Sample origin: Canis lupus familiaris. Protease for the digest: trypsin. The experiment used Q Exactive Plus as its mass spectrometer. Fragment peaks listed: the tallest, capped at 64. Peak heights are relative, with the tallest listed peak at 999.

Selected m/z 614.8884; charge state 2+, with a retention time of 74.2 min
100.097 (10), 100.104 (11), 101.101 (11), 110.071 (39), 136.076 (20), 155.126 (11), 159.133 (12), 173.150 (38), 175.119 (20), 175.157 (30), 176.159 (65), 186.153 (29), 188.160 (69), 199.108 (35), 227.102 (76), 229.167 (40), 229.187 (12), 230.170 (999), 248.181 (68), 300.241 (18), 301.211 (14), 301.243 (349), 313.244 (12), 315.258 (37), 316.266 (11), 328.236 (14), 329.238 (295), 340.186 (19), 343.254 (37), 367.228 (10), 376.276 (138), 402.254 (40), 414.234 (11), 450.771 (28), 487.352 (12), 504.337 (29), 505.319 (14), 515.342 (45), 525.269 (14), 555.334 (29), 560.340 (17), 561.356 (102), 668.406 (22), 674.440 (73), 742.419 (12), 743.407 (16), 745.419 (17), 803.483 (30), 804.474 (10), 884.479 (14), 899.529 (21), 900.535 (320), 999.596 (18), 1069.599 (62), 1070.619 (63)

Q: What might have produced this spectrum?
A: [+229.1629]-VPELGQK[+229.1629], probability 0.99

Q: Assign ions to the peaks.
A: 230.17 is whole tag, 301.24 is a1, 329.24 is b1, 340.19 is int. PEL, 376.28 is y1, 450.77 is y6 2+, 504.34 is y2, 525.27 is int. PELGQ, 555.33 is b3, 561.36 is y3, 674.44 is y4, 803.48 is y5, 900.54 is y6

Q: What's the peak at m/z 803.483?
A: The peak at m/z 803.483 is y5: the last 5 residues (ELGQK), charge 1+.

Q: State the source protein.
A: Pregnancy zone protein-like (LOC611458, A0A8P0NTM6), residues 893 to 899; the same sequence is also encoded elsewhere (other genes: 9).

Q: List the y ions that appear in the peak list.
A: y1, y2, y3, y4, y5 and y6.

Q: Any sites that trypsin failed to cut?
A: No, none.